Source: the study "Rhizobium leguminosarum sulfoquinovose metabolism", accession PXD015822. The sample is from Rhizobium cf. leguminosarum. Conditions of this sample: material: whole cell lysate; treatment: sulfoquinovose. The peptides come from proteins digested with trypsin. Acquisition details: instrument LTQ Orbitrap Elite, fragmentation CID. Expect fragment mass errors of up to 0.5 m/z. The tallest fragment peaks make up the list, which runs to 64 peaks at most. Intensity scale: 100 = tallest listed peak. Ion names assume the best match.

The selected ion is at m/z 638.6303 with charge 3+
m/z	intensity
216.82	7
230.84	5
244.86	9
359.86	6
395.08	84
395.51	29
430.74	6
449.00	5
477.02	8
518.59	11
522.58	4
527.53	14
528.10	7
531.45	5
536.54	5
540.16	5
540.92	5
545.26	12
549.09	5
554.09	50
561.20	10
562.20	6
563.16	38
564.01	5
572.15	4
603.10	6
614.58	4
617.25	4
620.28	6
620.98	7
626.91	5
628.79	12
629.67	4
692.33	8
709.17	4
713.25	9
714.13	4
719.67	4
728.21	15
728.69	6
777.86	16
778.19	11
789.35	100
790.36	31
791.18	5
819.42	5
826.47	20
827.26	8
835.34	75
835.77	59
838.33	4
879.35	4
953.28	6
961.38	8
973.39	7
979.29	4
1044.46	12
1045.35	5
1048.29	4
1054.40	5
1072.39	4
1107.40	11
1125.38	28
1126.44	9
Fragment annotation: 561.20: y5+ | 692.33: y6+ | 789.35: y7+ | 395.08: y7++ | 430.74: y8++ | 961.38: y9+ | 728.21: y13++ | 777.86: y14++ | 835.34: y15++ | 244.86: b2+ | 359.86: b3+ | 953.28: b8+ | 477.02: b8++ | 1054.40: b9+ | 527.53: b9++ | 1125.38: b10+ | 563.16: b10++ | 826.47: y15-H2O++ | 518.59: b9-H2O++ | 1107.40: b10-H2O+ | 554.09: b10-H2O++ | 790.36: y7+ M+1 | 1126.44: b10+ M+1
Candidate peptides:
1. DEDVEHVETAPMVDLSK, very high
PTMs: none
Formula: C80H128N20O32S
Backbone bonds with an ion: 8 of 16
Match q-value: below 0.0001
Observed mass: 1912.869 Da
Order taken from the database: D1-E2, E5-E8, V13-K17